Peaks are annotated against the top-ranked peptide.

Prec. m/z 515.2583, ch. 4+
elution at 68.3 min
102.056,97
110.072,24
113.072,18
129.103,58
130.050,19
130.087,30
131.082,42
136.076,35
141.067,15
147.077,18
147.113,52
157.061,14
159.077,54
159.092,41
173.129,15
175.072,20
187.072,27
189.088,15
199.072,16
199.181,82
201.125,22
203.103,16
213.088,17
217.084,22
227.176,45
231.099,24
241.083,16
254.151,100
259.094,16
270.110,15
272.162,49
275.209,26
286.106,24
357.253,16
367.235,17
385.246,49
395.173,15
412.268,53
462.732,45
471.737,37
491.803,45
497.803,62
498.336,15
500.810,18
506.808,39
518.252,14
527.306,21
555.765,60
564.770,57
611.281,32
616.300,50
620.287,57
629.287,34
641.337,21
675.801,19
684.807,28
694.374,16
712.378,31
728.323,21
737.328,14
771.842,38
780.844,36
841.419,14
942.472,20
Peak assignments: 102.056 [Imm-E], 110.072 [Imm-H], 129.103 [y1-H2O], 130.087 [y1-NH3], 131.082 [a2], 141.067 [b2-H2O], 147.077 [internal-SS-CO], 147.113 [y1], 157.061 [internal-SS-H2O], 159.077 [b2], 173.129 [internal-IS-CO], 175.072 [internal-SS], 187.072 [internal-EG], 189.088 [internal-SE-CO], 199.072 [internal-SE-H2O], 199.181 [internal-IL-CO], 201.125 [internal-IS], 203.103 [internal-ET-CO], 213.088 [internal-ET-H2O], 217.084 [internal-SE], 227.176 [internal-IL], 231.099 [internal-ET], 241.083 [internal-EE-H2O], 254.151 [b3-H2O], 259.094 [internal-EE], 272.162 [b3], 275.209 [y2], 357.253 [a4], 367.235 [b4-H2O], 385.246 [b4], 412.268 [y3], 462.732 [y8-H2O 2+], 471.737 [y8 2+], 555.765 [y10-H2O 2+], 564.770 [y10 2+], 620.287 [y11-H2O 2+], 629.287 [y11 2+], 641.337 [y5], 684.807 [y12-H2O 2+], 712.378 [y6], 728.323 [y13-H2O 2+], 737.328 [y13 2+], 771.842 [y14-H2O 2+], 780.844 [y14 2+], 841.419 [y7], 942.472 [y8]
Assignment: GTILISSEEGETEANN[+0.9840]HKK
Match probability: 0.70
Also possible: GTILISSEEGETEAN[+0.9840]NHKK (prob. 0.30)
Same sequence; the site is what is uncertain.
Source protein: SUMO-activating enzyme subunit 2 (UBA2, Q9UBT2) | Taxon: Homo sapiens

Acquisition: Sample organism: Homo sapiens. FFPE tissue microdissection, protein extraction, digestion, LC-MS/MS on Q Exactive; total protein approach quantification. Sample conditions: material: colorectal tissue, microdissected cells (FFPE); clinical group: adenoma. Protein cleavage by trypsin. Precursor fragmentation: HCD.